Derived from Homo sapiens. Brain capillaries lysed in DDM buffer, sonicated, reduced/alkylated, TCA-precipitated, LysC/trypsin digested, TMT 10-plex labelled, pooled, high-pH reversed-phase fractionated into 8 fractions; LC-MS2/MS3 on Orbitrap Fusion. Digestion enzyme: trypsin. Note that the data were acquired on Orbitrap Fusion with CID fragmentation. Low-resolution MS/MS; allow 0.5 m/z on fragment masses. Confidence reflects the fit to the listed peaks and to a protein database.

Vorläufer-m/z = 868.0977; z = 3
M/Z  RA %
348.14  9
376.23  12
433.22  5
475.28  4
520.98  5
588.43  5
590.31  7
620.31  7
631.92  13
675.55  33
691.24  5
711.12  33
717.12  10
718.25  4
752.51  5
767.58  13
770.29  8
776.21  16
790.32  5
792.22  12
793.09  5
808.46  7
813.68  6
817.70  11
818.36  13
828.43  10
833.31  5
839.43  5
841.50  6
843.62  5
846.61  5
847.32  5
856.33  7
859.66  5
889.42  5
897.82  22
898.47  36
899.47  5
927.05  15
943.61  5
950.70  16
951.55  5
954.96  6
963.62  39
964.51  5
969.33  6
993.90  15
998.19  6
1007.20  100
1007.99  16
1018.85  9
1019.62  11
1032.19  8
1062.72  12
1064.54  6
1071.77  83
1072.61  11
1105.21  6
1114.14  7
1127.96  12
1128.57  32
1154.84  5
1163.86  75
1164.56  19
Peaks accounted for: y1 +K(tmt) 376.23 | y2 +V 475.28 | y8++ 588.43 | y9++ +S 631.92 | y11++ +AS 711.12 | y12++ +L 767.58 | y13++ +T 818.36 | y14++ +C(cam) 897.82 | y15++ +M 963.62 | y16++ +S 1007.20 | y17++ +E 1071.77 | y18++ +L 1127.96 | y19++ +A 1163.86 | y19+++ 776.21 | b3 +YLA 348.14 | b5 +LE 590.31 | b7 +SM 808.46 | b19++ 1064.54 | b20++ +V 1114.14 | y17-H2O++ 1062.72 | b7-H2O 790.32 | b10-H2O 1164.56 | y4 or y10++ 675.55
Rank 1: YLALESMC(cam)TLASSEFSHEAVK(tmt) - 0.99
Mods: carbamidomethylation on C8 and a TMT 6/10/11-plex tag on K21
Elemental formula: C111[13C]4H181N26[15N]O37S2
Precursor error: +2.1 ppm
Explained intensity: 60%
Bonds covered: 13 of 20
Observed mass: 2601.271 Da